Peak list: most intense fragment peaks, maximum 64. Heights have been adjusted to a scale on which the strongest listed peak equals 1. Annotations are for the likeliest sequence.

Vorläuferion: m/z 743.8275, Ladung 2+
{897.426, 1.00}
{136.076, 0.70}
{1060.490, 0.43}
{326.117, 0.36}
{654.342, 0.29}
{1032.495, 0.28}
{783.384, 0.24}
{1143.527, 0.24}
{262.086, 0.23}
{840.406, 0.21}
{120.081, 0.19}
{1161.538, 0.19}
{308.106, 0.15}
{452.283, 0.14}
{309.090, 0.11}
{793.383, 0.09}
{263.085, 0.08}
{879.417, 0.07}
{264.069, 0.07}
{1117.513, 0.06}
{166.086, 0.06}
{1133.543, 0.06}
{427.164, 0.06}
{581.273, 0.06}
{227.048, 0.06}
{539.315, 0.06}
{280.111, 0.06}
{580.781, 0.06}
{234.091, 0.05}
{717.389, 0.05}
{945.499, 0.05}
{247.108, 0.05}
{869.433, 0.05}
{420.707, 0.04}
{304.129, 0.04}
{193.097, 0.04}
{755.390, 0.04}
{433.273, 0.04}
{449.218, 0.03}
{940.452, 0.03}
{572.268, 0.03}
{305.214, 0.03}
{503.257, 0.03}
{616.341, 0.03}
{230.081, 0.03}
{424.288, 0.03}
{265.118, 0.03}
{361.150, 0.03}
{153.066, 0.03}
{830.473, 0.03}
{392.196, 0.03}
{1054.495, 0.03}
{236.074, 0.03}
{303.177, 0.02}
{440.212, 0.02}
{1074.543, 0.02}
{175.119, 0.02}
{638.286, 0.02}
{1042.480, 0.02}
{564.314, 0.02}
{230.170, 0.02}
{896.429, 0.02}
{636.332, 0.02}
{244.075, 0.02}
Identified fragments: 166.086 [y1] | 326.117 [y2] | 427.164 [y3] | 452.283 [b1] | 539.315 [b2] | 654.342 [b3] | 783.384 [b4] | 840.406 [b5] | 897.426 [b6] | 1060.490 [b7] | 1161.538 [b8] | 308.106 [y2-18] | 636.332 [b3-18] | 879.417 [b6-18] | 1042.480 [b7-18] | 1143.527 [b8-18] | 424.288 [a1] | 755.390 [a4] | 869.433 [a6] | 1032.495 [a7] | 1133.543 [a8] | 234.091 [internal TC(cam)-28] | 244.075 [internal TC(cam)-18] | 247.108 [internal YT-18] | 262.086 [internal TC(cam)] | 265.118 [internal YT] | 120.081 [imm. F] | 136.076 [imm. Y] | 305.214 [whole tag]
Matches:
* (tmtpro)-FSDEGGYTC(cam)F, probability 99%
PTMs: a TMTpro tag on the N-terminus and carbamidomethylation on C9 | Theoretical neutral mass: 1485.6407 Da | Error: -0.2 ppm | Intensity explained: 79% | Bonds covered: 9 of 9 | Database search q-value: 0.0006 | Protein: Myelin-oligodendrocyte glycoprotein (Mog, Q61885) | Residues: 118-127 | Cleavage: one end was not made by the enzyme | Stretches of unproven order: none

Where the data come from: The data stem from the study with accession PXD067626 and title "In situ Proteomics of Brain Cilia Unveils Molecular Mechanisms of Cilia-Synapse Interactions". Sample from Mus musculus. Experimental condition: extract: streptavidin-enriched biotinylated proteins; fraction: fraction 3. The proteins had been digested by trypsin. Method used for fragmentation: HCD.